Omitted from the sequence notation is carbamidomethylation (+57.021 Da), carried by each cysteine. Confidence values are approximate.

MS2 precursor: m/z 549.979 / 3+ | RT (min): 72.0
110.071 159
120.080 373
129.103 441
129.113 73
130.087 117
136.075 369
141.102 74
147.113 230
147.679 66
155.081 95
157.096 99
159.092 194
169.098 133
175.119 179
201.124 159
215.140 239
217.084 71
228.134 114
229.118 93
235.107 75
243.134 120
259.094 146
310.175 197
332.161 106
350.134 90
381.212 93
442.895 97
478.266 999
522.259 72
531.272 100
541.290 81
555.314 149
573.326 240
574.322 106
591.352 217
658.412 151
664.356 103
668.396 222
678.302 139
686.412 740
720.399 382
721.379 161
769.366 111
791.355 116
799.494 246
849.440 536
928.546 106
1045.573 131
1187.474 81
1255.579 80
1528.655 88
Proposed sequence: KLETTLLEELPAYK, 99%
Calculated mass: 1646.9131 Da
Bond coverage: 9 of 13
Annotated peaks:
147.113  y1
310.175  y2
381.212  y3
478.266  y4
591.352  y5
720.399  y6
849.440  y7
573.326  b5
686.412  b6
799.494  b7
928.546  b8
129.103  y1-H2O
130.087  y1-NH3
574.322  y5-NH3
555.314  b5-H2O
668.396  b6-H2O
658.412  a6
141.102  int. PA-CO
169.098  int. PA
215.140  int. TL
235.107  int. AY
243.134  int. LE
259.094  int. EE
332.161  int. PAY
136.075  Y immonium

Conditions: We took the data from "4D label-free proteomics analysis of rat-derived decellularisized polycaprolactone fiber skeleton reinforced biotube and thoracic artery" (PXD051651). Sampled organism(s): Rattus norvegicus. The sample: material: decellularized polycaprolactone fiber reinforced biotube. Protease used: trypsin. Instrument: Orbitrap Fusion, HCD.